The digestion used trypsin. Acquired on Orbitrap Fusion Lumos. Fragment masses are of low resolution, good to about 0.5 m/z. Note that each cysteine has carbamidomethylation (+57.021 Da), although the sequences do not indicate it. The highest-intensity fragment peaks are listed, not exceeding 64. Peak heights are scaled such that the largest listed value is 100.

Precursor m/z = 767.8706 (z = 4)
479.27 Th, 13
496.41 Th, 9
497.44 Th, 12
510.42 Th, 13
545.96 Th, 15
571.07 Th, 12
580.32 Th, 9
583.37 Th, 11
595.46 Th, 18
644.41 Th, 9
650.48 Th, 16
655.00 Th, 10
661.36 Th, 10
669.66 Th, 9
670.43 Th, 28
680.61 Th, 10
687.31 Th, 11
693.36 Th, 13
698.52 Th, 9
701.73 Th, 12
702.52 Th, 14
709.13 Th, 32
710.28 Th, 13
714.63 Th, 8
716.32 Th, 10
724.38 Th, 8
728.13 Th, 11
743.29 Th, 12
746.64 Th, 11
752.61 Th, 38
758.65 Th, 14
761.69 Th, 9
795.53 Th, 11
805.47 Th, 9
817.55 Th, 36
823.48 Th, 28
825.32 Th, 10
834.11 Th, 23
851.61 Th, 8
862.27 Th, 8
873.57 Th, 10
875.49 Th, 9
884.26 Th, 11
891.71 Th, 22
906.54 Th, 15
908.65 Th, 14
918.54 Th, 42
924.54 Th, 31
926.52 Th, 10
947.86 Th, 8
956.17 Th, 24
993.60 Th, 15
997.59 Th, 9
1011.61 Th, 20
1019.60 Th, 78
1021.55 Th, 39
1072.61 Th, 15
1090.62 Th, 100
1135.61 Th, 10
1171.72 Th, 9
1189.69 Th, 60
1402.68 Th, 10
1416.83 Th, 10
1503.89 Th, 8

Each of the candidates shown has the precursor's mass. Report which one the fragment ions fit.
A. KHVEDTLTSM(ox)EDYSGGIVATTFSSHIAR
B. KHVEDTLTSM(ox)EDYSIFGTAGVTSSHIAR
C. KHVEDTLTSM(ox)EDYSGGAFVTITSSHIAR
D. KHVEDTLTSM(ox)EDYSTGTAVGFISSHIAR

A, namely KHVEDTLTSM(ox)EDYSGGIVATTFSSHIAR. Matched b and y ions stand at 29 for A, 19 for B, 21 for C and 19 for D.

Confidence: confident
Ion assignments:
496.41	y4
510.42	y9++
583.37	y5
595.46	y11++
644.41	b11++
670.43	y6
680.61	y13++
693.36	b6-NH3
709.13	y14++
752.61	y15++
795.53	a7
805.47	b7-H2O
817.55	y7
823.48	b7
834.11	y16++
884.26	b16++
891.71	y17++
906.54	b8-H2O
918.54	y8
924.54	b8
956.17	y18++
993.60	b9-H2O
1011.61	b9
1019.60	y9
1072.61	y10-H2O
1090.62	y10
1189.69	y11
1402.68	b12
1416.83	y14
1503.89	y15